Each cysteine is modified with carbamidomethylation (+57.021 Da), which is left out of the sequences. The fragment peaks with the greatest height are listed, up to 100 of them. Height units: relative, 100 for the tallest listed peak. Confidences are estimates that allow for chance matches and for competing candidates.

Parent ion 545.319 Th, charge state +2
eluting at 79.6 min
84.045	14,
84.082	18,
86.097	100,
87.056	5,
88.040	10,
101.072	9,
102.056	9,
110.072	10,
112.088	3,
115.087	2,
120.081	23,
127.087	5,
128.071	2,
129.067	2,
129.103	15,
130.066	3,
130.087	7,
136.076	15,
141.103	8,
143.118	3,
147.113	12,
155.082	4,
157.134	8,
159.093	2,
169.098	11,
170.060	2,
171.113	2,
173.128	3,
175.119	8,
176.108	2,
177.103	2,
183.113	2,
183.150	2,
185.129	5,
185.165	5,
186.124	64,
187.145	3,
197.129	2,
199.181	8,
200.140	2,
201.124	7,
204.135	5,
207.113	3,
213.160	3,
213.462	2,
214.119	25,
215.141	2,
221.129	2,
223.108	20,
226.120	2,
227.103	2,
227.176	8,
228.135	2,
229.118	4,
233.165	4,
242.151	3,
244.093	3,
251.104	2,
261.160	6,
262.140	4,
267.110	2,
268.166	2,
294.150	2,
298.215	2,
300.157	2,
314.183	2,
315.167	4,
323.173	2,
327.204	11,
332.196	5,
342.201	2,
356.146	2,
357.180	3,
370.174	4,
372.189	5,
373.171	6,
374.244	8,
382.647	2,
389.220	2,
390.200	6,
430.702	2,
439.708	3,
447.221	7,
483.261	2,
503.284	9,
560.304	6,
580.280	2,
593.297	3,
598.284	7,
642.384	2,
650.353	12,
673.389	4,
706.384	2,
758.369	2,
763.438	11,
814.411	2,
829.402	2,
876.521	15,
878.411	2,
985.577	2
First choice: NVLLFLQDK 99%
Modifications: none
Elemental formula: C51H84N12O14
Monoisotopic mass: 1088.6230 Da
Cleavages seen: 7 of 8
Protein match: V-type proton ATPase subunit S1 (ATP6AP1, Q15904)
Protein's organism: Homo sapiens
Measured neutral mass: 1088.623 Da
Peaks accounted for:
y1 +K 147.113
y2 +D 262.140
y3 +Q 390.200
y4 +L 503.284
y5 +F 650.353
y6 +L 763.438
y7 +L 876.521
b2 +NV 214.119
b3 +L 327.204
y1-H2O 129.103
y1-NH3 130.087
y3-H2O 372.189
y3-NH3 373.171
a1 87.056
a2 186.124
VL-CO internal 185.165
LL-CO internal 199.181
VL internal 213.160
LL internal 227.176
LF-CO internal 233.165
LQ internal 242.151
QD internal 244.093
LF internal 261.160
LQD internal 357.180
LLF internal 374.244
FLQ internal 389.220
Imm-Q-NH3 84.045
Imm-K-NH3 84.082
Imm-L/I 86.097
Imm-D 88.040
Imm-Q 101.072
Imm-F 120.081

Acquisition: Species sampled: Homo sapiens. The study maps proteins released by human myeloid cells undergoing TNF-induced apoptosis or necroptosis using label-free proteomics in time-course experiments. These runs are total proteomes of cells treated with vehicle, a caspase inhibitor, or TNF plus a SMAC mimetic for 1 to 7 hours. Urea denaturation and sonication, DTT reduction, iodoacetamide alkylation, LysC/trypsin overnight digestion, C18 StageTip cleanup; label-free LC-MS/MS on Orbitrap instruments. The sample: time: 1 h; method: label-free. Digestion protease: trypsin. Dissociation method: HCD.